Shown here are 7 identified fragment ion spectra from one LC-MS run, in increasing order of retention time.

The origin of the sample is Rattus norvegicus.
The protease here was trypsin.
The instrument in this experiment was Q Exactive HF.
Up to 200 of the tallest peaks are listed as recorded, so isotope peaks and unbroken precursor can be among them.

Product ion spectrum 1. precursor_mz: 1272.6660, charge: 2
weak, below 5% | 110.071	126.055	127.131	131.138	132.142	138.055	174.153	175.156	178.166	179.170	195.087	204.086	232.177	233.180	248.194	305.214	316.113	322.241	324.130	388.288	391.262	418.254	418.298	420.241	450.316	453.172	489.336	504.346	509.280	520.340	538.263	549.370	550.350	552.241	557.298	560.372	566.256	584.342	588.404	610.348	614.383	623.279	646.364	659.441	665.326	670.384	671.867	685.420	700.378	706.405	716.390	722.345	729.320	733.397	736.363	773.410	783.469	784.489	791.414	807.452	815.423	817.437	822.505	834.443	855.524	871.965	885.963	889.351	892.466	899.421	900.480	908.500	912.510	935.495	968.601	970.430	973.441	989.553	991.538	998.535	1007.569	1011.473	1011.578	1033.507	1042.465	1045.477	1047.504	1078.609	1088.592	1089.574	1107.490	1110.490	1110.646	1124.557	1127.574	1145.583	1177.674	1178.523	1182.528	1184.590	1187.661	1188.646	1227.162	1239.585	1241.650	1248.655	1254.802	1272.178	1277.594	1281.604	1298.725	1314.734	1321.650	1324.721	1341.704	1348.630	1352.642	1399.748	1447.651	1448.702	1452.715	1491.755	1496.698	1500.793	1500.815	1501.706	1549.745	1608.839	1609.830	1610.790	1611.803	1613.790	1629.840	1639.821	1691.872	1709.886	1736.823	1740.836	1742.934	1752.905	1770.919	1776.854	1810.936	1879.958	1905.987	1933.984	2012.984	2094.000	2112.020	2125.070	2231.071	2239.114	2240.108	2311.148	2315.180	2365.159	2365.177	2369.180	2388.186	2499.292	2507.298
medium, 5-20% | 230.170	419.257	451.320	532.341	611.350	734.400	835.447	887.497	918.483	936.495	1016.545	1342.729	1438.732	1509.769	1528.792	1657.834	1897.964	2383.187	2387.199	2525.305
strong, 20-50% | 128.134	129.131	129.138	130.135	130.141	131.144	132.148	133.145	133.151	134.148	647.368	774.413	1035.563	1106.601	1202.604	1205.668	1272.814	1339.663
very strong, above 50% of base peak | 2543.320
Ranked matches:
#1 (tmtpro)-NLDSTTVAVHGEEIYC(cam)K(tmtpro) [high, 99%]
Annotated peaks: reporter ion (130.141); y8 (1339.663); reporter ion (129.138); reporter ion (131.144); reporter ion (128.134); b8 (1106.601); reporter ion (133.151); reporter ion (129.131); reporter ion (132.148); y7 (1202.604); reporter ion (130.135); reporter ion (133.145); reporter ion (134.148); b9 (1205.668); y3 (774.413); b3 (647.368); b7 (1035.563); y5 (1016.545); y10 (1509.769); y2 (611.350); b6 (936.495); b13 (1657.834); y9 (1438.732); b10 (1342.729); y1 (451.320); y14 (1897.964); b1 (419.257); y4 (887.497); b5 (835.447); b6-H2O (918.483); b12 (1528.792); b4 (734.400); b2 (532.341); b14 (1770.919); y6 (1145.583); reporter ion (132.142); tag ion (305.214); b15 (1933.984); y12 (1709.886); y11 (1608.839); reporter ion (131.138); a7 (1007.569); a10 (1314.734); a5 (807.452); b11 (1399.748); a6 (908.500); y7-H2O (1184.590); a2 (504.346); a9 (1177.674); b5-H2O (817.437); b14^2+ (885.963); y15 (2012.984); y13 (1810.936); y8-H2O (1321.650); b8-H2O (1088.592); immonium H (110.071); b9-H2O (1187.661); y5-H2O (998.535); internal-HGEE (453.172); b10^2+ (671.867); a15 (1905.987); a14 (1742.934); a1 (391.262); a13 (1629.840); b8-NH3 (1089.574); b16^2+ (1047.504); b9-NH3 (1188.646); y11 13C (1609.830); y10-H2O (1491.755); a8 (1078.609); reporter ion (127.131); b10-H2O (1324.721); b13-H2O (1639.821); a4 (706.405); y14-H2O (1879.958); b16 (2094.000); y6-H2O (1127.574); b14-H2O (1752.905); b11^2+ (700.378); internal-HGE (324.130); internal-GEE (316.113); b4-H2O (716.390); a12 (1500.793); internal-HG (195.087); y12-H2O (1691.872)

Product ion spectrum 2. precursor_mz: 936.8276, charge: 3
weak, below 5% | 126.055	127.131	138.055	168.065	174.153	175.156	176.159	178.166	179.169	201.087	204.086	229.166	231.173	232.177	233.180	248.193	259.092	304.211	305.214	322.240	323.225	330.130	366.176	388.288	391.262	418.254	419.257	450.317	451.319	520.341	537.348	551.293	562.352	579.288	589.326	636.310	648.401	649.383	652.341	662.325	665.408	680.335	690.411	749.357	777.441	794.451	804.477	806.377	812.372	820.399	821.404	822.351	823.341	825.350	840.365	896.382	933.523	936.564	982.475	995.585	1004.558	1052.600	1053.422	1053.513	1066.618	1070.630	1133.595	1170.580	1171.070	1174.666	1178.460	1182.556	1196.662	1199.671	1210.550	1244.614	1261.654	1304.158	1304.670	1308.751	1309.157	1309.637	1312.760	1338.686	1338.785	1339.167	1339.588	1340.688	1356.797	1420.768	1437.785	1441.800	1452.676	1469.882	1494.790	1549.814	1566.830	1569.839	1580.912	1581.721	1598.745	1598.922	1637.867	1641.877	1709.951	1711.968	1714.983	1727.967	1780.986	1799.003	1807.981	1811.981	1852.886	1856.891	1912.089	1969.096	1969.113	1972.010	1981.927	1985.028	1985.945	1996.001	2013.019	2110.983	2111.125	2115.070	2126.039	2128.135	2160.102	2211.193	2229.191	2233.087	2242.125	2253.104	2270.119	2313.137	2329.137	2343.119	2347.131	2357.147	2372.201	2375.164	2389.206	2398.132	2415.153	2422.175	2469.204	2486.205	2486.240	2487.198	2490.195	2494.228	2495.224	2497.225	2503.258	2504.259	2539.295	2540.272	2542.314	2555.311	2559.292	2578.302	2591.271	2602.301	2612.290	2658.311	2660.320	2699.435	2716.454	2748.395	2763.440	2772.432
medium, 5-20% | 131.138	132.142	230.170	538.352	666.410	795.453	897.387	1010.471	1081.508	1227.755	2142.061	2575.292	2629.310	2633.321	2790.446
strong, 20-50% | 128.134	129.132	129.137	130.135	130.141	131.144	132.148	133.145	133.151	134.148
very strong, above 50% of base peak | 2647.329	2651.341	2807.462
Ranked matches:
#1 (tmtpro)-NC(cam)TC(cam)GLAEELEK(tmtpro)EQSK(tmtpro) [high, 99%]
Annotated peaks: reporter ion (128.134); reporter ion (129.132); reporter ion (133.145); reporter ion (134.148); reporter ion (130.141); reporter ion (131.144); reporter ion (133.151); reporter ion (129.137); reporter ion (130.135); reporter ion (132.148); reporter ion (131.138); reporter ion (132.142); b6 (1010.471); y5 (1227.755); y4 (795.453); b5 (897.387); y2 (538.352); y3 (666.410); b7 (1081.508); y7 (1469.882); y1 (451.319); y10 (1799.003); y6 (1356.797); tag ion (305.214); b8 (1210.550); y8 (1598.922); b1 (419.257); b9 (1339.588); b4 (840.365); y9 (1727.967); b11 (1581.721); b3 (680.335); a6 (982.475); b10 (1452.676); b2 (579.288); y12 (1969.113); a4 (812.372); y3-NH3 (649.383); y4-H2O (777.441); a2 (551.293); reporter ion (127.131); y11 (1912.089); a3 (652.341); y8-H2O (1580.912); y6-H2O (1338.785); y15-H2O (2372.201); a1 (391.262); b4-H2O (822.351); y3-H2O (648.401); y9-H2O (1709.951); a8 (1182.556); b14-H2O (2253.104); b15-H2O^2+ (1170.580); internal-ELEK(tmtpro) (804.477); b13-NH3 (2126.039); b12-H2O (1996.001); b3-H2O (662.325); y10-H2O (1780.986); b4-NH3 (823.341); a7 (1053.513); y13-H2O (2111.125); internal-K(tmtpro)EQ (690.411); y2-H2O (520.341); internal-AEE (330.130)

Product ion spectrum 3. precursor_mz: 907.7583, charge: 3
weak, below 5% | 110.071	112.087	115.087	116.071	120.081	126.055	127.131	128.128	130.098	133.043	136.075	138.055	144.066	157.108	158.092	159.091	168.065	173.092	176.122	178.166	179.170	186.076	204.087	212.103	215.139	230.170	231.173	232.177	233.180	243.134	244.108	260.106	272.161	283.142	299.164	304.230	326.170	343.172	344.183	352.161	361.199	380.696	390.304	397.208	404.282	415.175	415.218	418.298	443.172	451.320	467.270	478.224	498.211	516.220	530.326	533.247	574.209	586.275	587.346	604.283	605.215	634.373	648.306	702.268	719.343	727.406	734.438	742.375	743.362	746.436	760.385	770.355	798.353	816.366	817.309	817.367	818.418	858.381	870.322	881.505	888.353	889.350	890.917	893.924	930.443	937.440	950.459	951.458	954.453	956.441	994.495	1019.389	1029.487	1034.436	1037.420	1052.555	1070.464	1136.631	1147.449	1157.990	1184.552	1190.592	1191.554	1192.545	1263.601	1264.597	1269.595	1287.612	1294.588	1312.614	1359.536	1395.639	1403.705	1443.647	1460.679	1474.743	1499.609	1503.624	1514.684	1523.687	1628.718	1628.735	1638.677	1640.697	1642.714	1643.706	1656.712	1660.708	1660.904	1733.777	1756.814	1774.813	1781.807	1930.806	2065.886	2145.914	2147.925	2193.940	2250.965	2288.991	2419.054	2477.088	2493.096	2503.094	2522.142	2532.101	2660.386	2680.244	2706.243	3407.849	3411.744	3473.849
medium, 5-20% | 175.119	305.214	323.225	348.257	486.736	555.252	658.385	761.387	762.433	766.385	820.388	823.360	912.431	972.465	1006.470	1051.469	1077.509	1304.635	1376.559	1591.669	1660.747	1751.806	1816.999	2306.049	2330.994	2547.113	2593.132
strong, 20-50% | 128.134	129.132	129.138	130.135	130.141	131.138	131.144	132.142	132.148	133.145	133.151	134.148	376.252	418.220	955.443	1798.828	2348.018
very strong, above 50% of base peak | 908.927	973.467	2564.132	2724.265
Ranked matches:
#1 (tmtpro)-APGGAC(cam)MQNAMQLDPDRADGWR [high, 99%]
Annotated peaks: reporter ion (131.138); reporter ion (132.142); y3 (418.220); reporter ion (129.138); reporter ion (128.134); reporter ion (130.141); reporter ion (132.148); reporter ion (129.132); reporter ion (131.144); reporter ion (130.135); reporter ion (133.145); reporter ion (133.151); reporter ion (134.148); b1 (376.252); y8-NH3 (955.443); y8^2+ (486.736); b8 (1077.509); y1 (175.119); a1 (348.257); y8 (972.465); internal-PDRAD (555.252); tag ion (305.214); b5 (658.385); y6^2+ (380.696); b6 (818.418); y6 (760.385); y9-NH3 (1070.464); y8-H2O (954.453); y5 (604.283); y6-NH3 (743.362); y8-NH3 13C (956.441); y1-NH3 (158.092); immonium C(cam) (133.043); b4 (587.346); internal-PGGA (283.142); y4 (533.247); internal-PGGAC(cam) (443.172); y7-NH3 (858.381); immonium R-NH3 (112.087); y1 13C (176.122); y6-H2O (742.375); internal-LDP (326.170); immonium W (159.091); internal-PGGAC(cam)M (574.209); y1-H2O (157.108); b3 (530.326); internal-PGG (212.103); y2 (361.199); b9 (1191.554); y5-H2O (586.275); internal-DRA (343.172); y4-NH3 (516.220); reporter ion (128.128); reporter ion (127.131); y8-NH3^2+ (478.224)

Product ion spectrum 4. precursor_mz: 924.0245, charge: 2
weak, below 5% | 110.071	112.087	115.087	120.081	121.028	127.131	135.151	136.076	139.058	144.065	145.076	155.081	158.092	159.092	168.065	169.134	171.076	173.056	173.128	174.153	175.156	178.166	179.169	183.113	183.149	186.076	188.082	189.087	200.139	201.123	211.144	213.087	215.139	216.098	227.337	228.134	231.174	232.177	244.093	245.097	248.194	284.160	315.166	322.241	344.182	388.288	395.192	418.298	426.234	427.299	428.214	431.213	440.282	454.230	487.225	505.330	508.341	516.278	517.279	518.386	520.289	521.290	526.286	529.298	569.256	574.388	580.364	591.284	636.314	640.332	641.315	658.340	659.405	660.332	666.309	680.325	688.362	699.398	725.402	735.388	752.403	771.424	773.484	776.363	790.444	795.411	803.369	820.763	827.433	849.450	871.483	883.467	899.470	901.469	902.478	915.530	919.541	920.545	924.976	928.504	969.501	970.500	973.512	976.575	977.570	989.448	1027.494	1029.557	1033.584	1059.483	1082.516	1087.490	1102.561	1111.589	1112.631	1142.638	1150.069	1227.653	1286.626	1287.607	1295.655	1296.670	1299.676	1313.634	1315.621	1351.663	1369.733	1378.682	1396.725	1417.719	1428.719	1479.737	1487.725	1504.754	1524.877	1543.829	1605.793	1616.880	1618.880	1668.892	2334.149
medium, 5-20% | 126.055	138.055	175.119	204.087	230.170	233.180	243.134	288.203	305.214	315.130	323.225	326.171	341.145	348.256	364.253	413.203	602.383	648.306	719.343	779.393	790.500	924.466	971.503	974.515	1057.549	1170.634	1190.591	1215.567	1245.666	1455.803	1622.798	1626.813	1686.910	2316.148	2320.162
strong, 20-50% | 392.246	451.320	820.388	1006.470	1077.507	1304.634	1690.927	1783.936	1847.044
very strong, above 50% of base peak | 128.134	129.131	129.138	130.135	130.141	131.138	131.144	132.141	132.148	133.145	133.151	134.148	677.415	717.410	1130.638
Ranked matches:
#1 (tmtpro)-SPLDPGGELPEK(tmtpro) [high, 99%]
Annotated peaks: b4 (717.410); y8 (1130.638); y3 (677.415); reporter ion (130.141); reporter ion (131.144); reporter ion (128.134); reporter ion (134.148); reporter ion (129.131); reporter ion (130.135); reporter ion (131.138); reporter ion (133.151); reporter ion (132.141); reporter ion (132.148); reporter ion (129.138); reporter ion (133.145); precursor (1847.044); b1 (392.246); y1 (451.320); y4 (790.500); y11 (1455.803); tag ion (305.214); b9 (1170.634); b8 (1057.549); b3 (602.383); internal-EL (243.134); a1 (364.253); y9 (1245.666); internal-PGGE (341.145); internal-PLD (326.171); a3 (574.388); internal-EL-CO (215.139); y8-H2O (1112.631); y7 (1033.584); internal-GGE (244.093); internal-PGGEL (454.230); y2 (580.364); b7 (928.504); a8 (1029.557); b6 (871.483); b11 (1396.725); a9 (1142.638); b4-H2O (699.398); y3-H2O (659.405); y9-H2O (1227.653); internal-PL-CO (183.149); y5 13C (920.545); y5 (919.541); reporter ion (135.151); internal-PL (211.144); reporter ion (127.131); internal-DP (213.087); internal-GGE 13C (245.097); internal-PG (155.081)

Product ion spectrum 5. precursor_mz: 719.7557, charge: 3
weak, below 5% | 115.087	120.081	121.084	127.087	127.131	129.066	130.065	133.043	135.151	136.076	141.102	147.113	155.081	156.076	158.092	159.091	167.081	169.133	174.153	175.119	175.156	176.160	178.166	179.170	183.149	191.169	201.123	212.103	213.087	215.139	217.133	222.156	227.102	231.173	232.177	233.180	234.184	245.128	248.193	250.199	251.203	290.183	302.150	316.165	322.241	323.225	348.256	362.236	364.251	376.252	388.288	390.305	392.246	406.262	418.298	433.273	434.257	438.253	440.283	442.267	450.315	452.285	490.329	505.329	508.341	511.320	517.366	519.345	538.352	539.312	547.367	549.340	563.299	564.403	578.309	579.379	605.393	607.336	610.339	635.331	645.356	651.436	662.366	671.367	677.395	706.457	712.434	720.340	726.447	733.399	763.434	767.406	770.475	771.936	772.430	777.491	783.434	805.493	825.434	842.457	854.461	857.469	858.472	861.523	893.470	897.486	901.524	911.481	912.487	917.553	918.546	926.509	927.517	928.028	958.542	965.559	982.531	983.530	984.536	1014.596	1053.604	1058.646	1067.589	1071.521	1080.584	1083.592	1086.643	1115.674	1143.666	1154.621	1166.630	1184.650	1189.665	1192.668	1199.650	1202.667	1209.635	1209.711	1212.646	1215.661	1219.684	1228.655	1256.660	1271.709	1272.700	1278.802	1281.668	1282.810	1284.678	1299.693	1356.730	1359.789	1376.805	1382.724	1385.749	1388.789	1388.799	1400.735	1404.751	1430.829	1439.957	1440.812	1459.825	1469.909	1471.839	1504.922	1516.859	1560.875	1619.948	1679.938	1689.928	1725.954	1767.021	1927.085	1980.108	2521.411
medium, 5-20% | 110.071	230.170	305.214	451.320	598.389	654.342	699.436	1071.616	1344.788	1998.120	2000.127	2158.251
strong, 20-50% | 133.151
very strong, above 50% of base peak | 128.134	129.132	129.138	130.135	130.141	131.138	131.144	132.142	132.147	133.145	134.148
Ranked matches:
#1 (tmtpro)-SFDK(tmtpro)GPFATFK(tmtpro) [high, 99%]
Annotated peaks: reporter ion (131.138); reporter ion (132.142); reporter ion (134.148); reporter ion (129.132); reporter ion (130.135); reporter ion (128.134); reporter ion (133.145); reporter ion (130.141); reporter ion (129.138); reporter ion (132.147); reporter ion (131.144); reporter ion (133.151); y1 (451.320); b3 (654.342); tag ion (305.214); y3 (699.436); y7 (1071.616); y2 (598.389); y6 (1014.596); y4 (770.475); b1 (392.246); b5 (1143.666); immonium F (120.081); b4 (1086.643); b2 (539.312); y7-H2O (1053.604); a4 (1058.646); a1 (364.251); reporter ion (135.151); a2 (511.320); reporter ion (127.131); a5 (1115.674); internal-PFA (316.165); b8-H2O (1440.812); internal-GPF (302.150); immonium F 13C (121.084)

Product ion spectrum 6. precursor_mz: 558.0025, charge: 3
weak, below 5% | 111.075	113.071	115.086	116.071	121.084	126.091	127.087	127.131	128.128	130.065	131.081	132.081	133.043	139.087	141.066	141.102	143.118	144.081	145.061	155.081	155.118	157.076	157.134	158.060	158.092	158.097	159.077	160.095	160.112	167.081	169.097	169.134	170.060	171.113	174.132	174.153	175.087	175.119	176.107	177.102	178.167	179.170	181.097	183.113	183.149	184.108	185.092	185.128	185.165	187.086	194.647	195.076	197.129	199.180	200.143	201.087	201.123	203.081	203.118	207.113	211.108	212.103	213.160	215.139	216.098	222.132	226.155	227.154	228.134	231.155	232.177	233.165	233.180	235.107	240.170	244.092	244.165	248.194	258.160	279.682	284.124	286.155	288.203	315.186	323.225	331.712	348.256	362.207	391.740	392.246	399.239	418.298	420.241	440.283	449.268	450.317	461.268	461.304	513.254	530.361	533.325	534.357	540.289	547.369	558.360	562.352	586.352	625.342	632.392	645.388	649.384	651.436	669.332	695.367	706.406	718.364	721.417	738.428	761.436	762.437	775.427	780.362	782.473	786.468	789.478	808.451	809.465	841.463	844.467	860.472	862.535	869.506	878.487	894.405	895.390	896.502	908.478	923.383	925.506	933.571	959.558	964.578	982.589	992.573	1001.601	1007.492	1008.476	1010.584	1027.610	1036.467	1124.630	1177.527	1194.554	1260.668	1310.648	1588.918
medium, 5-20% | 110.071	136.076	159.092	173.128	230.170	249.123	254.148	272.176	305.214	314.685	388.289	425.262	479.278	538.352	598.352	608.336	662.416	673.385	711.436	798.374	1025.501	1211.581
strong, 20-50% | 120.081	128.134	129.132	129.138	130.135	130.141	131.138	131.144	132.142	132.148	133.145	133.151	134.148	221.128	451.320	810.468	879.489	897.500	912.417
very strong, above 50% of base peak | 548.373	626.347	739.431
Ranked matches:
#1 (tmtpro)-SSFLASLNPK(tmtpro) [high, 99%]
Annotated peaks: y2 (548.373); b3 (626.347); b4 (739.431); b6-H2O (879.489); y1 (451.320); b5 (810.468); reporter ion (131.138); reporter ion (128.134); reporter ion (132.142); b6 (897.500); reporter ion (129.132); reporter ion (130.141); reporter ion (133.145); reporter ion (131.144); reporter ion (134.148); reporter ion (129.138); reporter ion (130.135); reporter ion (132.148); immonium F (120.081); reporter ion (133.151); y3 (662.416); b2 (479.278); tag ion (305.214); internal-SL-CO (173.128); a3 (598.352); b3-H2O (608.336); a4 (711.436); b1 (392.246); internal-LN (228.134); internal-SL (201.123); a6 (869.506); b2-H2O (461.268); y3-NH3 (645.388); b7-H2O (992.573); internal-SL-H2O (183.113); internal-AS (159.077); b4-H2O (721.417); b8 (1124.630); a5 (782.473); y2-H2O (530.361); internal-AS-H2O (141.066); immonium F 13C (121.084); y5 (862.535); y3^2+ (331.712); b7 (1010.584); internal-NP-CO (184.108); internal-SF-CO (207.113); a7 (982.589); reporter ion (128.128); internal-AS-CO (131.081); internal-NP (212.103); internal-LA (185.128); internal-SF (235.107); internal-LA-CO (157.134); reporter ion (127.131); y6 (933.571); internal-SL-CO 13C (174.132)

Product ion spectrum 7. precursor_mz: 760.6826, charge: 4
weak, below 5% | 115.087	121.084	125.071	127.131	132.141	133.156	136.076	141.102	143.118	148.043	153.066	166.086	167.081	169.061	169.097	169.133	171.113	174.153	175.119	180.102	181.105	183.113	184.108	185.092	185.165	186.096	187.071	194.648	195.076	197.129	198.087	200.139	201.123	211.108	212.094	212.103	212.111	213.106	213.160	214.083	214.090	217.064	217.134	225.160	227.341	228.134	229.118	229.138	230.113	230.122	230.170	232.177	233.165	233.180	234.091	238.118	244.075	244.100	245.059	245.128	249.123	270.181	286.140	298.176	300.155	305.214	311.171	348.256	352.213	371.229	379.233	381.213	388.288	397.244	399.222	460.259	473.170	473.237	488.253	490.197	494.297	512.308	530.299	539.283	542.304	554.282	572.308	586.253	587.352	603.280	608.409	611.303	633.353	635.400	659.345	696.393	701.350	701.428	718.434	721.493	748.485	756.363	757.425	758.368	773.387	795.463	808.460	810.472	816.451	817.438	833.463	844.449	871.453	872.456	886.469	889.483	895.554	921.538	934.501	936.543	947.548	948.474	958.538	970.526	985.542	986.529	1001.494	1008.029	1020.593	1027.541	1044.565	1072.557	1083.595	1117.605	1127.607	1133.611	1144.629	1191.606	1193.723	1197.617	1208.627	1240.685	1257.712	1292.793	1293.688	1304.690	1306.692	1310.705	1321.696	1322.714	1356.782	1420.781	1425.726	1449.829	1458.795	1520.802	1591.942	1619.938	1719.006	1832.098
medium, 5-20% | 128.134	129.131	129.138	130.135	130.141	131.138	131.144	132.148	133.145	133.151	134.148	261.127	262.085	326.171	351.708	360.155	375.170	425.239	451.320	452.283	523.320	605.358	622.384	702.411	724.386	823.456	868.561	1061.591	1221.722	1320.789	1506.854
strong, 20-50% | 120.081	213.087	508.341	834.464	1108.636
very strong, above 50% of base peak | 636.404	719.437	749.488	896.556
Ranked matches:
#1 (tmtpro)-FALIFPDLVEGLVLM(ox)NIDPNGK(tmtpro) [high, 99%]
Annotated peaks: y4 (719.437); b4 (749.488); b5 (896.556); b3 (636.404); immonium F (120.081); y5 (834.464); b7 (1108.636); y2 (508.341); internal-PD (213.087); b2 (523.320); y3 (622.384); internal-PDL (326.171); b8 (1221.722); b9 (1320.789); reporter ion (128.134); reporter ion (130.135); reporter ion (133.151); reporter ion (129.131); internal-LM(ox)N (375.170); reporter ion (134.148); reporter ion (131.144); reporter ion (129.138); reporter ion (133.145); internal-FPD (360.155); reporter ion (130.141); b1 (452.283); y4-NH3 (702.411); reporter ion (132.148); y4-NH3^2+ (351.708); y1 (451.320); y7 (1061.591); internal-LM(ox) (261.127); internal-M(ox)N (262.085); reporter ion (131.138); internal-PDLV (425.239); y3-NH3 (605.358); a5 (868.561); b11 (1506.854); a4 (721.493); internal-M(ox)NID (490.197); reporter ion (132.141); internal-PDLVEG (611.303); internal-PDLVE (554.282); y5-NH3 (817.438); internal-PN (212.103); y6 (947.548); a3 (608.409); internal-LVEG (399.222); internal-IFPD (473.237); tag ion (305.214); y4-NH3^2+ 13C (352.213); internal-VEG (286.140); y4-H2O (701.428); internal-EGL (300.155); internal-PD-CO (185.092); y8 (1208.627); immonium F 13C (121.084); internal-GLV (270.181); internal-LV (213.160); internal-NI-CO (200.139); internal-DL (229.118); y9-CH4SO (1257.712); internal-LM(ox)NI (488.253); internal-NI (228.134); b12 (1619.938); internal-LV-CO (185.165); y8-CH4SO (1144.629); a8 (1193.723); b10 (1449.829); internal-PN-CO (184.108); internal-EG (187.071); y5-H2O (816.451); internal-DL-CO (201.123); y7-NH3 (1044.565); b13 (1719.006); internal-GL (171.113); internal-PN 13C (213.106); internal-M(ox)N-CO (234.091); a9 (1292.793); internal-GL-CO (143.118); internal-EG-H2O (169.061); internal-FP (245.128); y10 (1420.781); a12 (1591.942); reporter ion (133.156); internal-PD-CO 13C (186.096); internal-FP-CO (217.134); internal-NI 13C (229.138); internal-DL 13C (230.122); y8-NH3 (1191.606); reporter ion (127.131); b14 (1832.098); y9-NH3 (1304.690); y10-CH4SO (1356.782)